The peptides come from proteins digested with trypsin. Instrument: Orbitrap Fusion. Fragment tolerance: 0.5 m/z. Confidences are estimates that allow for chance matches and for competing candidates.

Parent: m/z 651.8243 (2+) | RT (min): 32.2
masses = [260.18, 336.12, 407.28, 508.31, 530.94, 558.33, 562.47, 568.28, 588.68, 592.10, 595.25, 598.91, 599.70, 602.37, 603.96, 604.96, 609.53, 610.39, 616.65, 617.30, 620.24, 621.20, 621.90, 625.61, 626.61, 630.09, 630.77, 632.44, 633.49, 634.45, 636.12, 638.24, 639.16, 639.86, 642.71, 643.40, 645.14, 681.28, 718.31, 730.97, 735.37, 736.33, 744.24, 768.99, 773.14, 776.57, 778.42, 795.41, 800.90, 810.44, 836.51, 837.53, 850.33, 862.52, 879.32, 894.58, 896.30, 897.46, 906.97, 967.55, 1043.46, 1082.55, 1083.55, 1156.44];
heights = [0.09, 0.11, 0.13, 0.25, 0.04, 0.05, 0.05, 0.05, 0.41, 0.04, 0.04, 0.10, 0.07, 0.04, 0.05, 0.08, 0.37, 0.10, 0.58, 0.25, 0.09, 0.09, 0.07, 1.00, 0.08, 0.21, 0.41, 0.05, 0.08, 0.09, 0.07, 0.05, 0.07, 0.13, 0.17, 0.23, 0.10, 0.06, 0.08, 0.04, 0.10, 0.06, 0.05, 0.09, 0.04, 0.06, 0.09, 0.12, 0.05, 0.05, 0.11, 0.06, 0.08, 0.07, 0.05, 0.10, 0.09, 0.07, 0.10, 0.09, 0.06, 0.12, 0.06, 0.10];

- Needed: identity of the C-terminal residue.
  K, lysine.

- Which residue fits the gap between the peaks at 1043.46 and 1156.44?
  Delta = 112.98; match: leucine or isoleucine (L/I) (residue mass 113.08).

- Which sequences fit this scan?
  GYDMTNITFIK 0.99

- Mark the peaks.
  y2 260.18
b3 336.12
y3 407.28
y4 508.31
b5 568.28
precursor-H2O^2+ 642.71
y6-NH3 718.31
y6 735.37
y6 iso1 736.33
b7 795.41
y7 836.51
y7 iso1 837.53
b8-NH3 879.32
b8 896.30
y8 967.55
b9 1043.46
y9 1082.55
y9 iso1 1083.55
b10 1156.44

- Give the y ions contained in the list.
  y2, y3, y4, y6, y7, y8 and y9.